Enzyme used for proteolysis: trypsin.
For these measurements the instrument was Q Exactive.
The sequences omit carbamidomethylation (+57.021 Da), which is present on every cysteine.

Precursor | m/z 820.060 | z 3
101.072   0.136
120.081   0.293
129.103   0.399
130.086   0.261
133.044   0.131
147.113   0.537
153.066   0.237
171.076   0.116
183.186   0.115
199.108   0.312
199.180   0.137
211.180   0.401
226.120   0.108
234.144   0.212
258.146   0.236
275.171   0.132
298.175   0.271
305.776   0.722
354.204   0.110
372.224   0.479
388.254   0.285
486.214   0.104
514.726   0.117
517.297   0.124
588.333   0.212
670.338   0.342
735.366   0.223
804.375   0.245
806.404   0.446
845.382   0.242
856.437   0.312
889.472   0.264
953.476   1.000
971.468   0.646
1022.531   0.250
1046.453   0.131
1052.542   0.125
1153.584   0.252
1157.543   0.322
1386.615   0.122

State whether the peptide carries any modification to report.
Yes, this peptide carries oxidation on M19.

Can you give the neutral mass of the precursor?
Take the m/z, subtract 1.00728, multiply what remains by 3, and you get 2457.158 Da.

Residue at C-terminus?
Residue: lysine (K).

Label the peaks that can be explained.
{"y1 +K": 147.113, "y2 +Q": 275.171, "y3 +L": 388.254, "y4 +E": 517.297, "y5 +A": 588.333, "y6 +M(ox)": 735.366, "y7 +A": 806.404, "y8 +F": 953.476, "y9 +V": 1052.542, "y10 +T": 1153.584, "b2 +TP": 199.108, "b3 +V": 298.175, "b8": 845.382, "b11 +GSG": 1046.453, "y1-H2O": 129.103, "y1-NH3": 130.086, "y2-NH3": 258.146, "y8-CH4SO": 889.472, "immonium Q": 101.072, "immonium F": 120.081, "immonium C(cam)": 133.044}

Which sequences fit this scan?
TPVCTTGQGSGSTATVFAM(ox)AELQK
Match confidence: very strong, 99%

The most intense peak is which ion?
The ion observed at m/z 953.476 is y8. It represents the last 8 residues (FAMAELQK), charge 1+.

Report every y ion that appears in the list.
y1, y2, y3, y4, y5, y6, y7, y8, y9 and y10.

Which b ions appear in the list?
b2, b3, b8 and b11.